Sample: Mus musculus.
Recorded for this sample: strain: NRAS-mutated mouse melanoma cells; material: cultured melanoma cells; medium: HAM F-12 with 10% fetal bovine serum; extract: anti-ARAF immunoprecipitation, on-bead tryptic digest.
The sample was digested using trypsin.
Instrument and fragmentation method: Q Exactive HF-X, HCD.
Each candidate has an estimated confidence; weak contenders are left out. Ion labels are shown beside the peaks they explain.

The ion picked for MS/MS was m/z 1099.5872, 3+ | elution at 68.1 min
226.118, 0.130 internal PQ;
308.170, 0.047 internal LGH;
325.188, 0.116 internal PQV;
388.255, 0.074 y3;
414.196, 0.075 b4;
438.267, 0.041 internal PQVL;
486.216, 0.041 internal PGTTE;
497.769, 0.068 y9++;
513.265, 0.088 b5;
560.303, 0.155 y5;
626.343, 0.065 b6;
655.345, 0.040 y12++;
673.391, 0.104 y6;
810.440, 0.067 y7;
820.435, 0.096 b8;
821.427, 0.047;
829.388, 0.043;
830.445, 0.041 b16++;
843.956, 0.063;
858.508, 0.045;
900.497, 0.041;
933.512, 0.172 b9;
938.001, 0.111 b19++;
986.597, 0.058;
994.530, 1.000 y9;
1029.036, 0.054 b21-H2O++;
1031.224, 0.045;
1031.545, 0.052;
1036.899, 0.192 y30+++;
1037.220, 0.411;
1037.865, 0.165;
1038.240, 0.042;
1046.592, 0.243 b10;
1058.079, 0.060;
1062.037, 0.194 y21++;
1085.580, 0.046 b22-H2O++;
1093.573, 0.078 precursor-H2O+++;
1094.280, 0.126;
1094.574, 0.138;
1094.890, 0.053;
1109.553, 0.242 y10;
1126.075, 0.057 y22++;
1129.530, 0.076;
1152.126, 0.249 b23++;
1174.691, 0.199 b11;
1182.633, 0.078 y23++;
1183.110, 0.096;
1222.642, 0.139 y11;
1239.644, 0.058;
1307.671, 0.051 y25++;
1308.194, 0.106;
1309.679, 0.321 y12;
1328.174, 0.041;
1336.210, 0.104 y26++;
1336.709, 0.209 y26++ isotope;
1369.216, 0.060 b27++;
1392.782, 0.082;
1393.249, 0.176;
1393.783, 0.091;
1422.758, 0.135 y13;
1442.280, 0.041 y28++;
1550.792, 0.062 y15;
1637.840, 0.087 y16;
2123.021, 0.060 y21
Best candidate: TSPQVLGHILKPGTTESGALSLDPSHIGDLQK
Confidence in the match: 99%
PTMs: none; Molecular formula: C144H238N40O48; Intensity explained: 72%; Backbone bonds with an ion: 20 of 31; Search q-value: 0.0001; Protein match: FMR1-interacting protein NUFIP2 (Nufip2, Q5F2E7); Taxon: Mus musculus; Precursor neutral mass: 3295.740 Da; Order not shown by the fragments: T1-S2, P3-Q4, P12-E16, G18-A19, P24-S25, G28-D29, L30-K32